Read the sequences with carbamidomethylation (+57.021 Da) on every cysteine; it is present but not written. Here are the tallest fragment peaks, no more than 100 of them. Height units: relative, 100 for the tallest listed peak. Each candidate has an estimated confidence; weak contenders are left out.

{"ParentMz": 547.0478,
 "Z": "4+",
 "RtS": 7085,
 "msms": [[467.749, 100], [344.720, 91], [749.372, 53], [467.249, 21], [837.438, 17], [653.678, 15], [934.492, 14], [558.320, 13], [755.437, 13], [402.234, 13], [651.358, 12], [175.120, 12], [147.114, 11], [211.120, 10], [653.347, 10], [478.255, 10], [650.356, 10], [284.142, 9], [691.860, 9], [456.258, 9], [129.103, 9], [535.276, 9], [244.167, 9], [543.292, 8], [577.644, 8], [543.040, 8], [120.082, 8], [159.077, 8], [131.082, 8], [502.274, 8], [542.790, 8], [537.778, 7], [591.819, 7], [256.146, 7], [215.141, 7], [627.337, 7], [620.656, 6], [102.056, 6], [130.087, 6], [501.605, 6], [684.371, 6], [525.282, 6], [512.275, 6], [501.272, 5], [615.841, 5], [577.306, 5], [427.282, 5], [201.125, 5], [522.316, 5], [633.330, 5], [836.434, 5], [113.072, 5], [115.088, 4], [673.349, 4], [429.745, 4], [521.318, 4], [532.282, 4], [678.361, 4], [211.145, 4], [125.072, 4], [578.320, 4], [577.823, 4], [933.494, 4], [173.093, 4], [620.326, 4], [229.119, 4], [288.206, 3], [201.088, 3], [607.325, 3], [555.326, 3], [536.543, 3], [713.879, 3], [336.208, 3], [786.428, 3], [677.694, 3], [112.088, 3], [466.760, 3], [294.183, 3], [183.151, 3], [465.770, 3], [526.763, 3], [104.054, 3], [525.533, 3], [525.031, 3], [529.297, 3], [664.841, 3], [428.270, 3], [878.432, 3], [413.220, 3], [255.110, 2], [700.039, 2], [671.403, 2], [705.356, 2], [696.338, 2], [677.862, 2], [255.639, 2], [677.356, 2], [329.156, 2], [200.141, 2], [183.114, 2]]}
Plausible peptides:
  ARVEVERDNLAEDIMRLR 99%
Modifications: none; Calculated monoisotopic mass: 2184.1433 Da; Share of listed intensity explained: 51%; From protein: Vimentin (VIM, P08670); Protein positions: 169-186; Residues the ladder does not order: A1-R2, I14-R16
Fragment assignments: 102.056 E immonium | 104.054 M immonium | 112.088 R-NH3 immonium | 173.093 int(AE-CO) | 175.120 y1 | 201.088 int(AE) | 201.125 int(VE-CO) | 211.120 b2-NH3 | 229.119 int(VE) | 288.206 y2 | 336.208 y5-NH3++ | 344.720 y5++ | 402.234 y6++ | 427.282 y3-NH3 | 456.258 b4 | 466.760 y7++ | 478.255 b8++ | 501.272 y12+++ | 501.605 y12+++ isotope | 502.274 y8++ | 526.763 b9-NH3++ | 535.276 b9++ | 542.790 precursor-NH3++++ | 543.040 precursor-NH3++++ isotope | 543.292 precursor-NH3++++ 2nd isotope | 555.326 b5 | 558.320 y4-NH3 | 577.306 y14+++ | 577.644 y14+++ isotope | 591.819 b10++ | 607.325 y10-NH3++ | 615.841 y10++ | 620.326 y15+++ | 620.656 y15+++ isotope | 627.337 b11++ | 633.330 b16+++ | 653.347 y16+++ | 653.678 y16+++ isotope | 664.841 y11-NH3++ | 671.403 y5-NH3 | 673.349 y11++ | 684.371 b6 | 691.860 b12++ | 749.372 b13++ | 786.428 y6-NH3

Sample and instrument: The material is from Homo sapiens. Recorded for this sample: method: Q Exactive, LC-MS/MS. Peptides were produced with trypsin as the protease. Fragmentation technique: HCD.